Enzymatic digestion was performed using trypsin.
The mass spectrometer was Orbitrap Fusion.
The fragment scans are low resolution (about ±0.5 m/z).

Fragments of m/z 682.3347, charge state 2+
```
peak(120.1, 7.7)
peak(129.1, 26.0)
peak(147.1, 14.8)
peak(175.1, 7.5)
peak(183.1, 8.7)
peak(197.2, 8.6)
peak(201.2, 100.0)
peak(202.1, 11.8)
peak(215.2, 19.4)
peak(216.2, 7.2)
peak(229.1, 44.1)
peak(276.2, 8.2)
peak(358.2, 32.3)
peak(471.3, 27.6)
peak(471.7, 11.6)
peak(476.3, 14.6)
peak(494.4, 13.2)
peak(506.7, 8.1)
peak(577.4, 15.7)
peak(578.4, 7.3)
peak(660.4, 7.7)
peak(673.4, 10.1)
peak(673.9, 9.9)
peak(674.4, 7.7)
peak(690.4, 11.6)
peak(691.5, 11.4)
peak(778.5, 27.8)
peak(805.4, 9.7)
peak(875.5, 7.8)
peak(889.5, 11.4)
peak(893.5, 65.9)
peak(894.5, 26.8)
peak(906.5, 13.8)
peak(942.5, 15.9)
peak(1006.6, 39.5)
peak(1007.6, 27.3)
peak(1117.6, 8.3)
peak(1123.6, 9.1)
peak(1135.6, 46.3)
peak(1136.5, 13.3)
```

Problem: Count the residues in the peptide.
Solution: The peptide is 12 residues long.

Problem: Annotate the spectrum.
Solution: 147.1 -> y1+ +K; 276.2 -> y2+ +E; 476.3 -> y4+ +SI; 577.4 -> y5+ +T; 778.5 -> y7+ +SN; 893.5 -> y8+ +D; 1006.6 -> y9+ +I; 1135.6 -> y10+ +E; 229.1 -> b2+ +DI; 358.2 -> b3+ +E; 471.3 -> b4+ +I; 129.1 -> y1-H2O+; 875.5 -> y8-H2O+; 1117.6 -> y10-H2O+; 201.2 -> a2+; 578.4 -> y5+ 13C; 894.5 -> y8+ 13C; 1007.6 -> y9+ 13C; 1136.5 -> y10+ 13C

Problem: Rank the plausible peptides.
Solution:
1) DIEIDSNTSIEK [99%]

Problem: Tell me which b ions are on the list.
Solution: b2, b3 and b4.

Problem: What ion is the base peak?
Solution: mz=201.2; ion=a2+; description=the first 2 residues (DI), charge 1+, minus CO

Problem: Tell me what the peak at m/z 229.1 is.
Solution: The signal at m/z 229.1 corresponds to b2+, namely the first 2 residues (DI), charge 1+.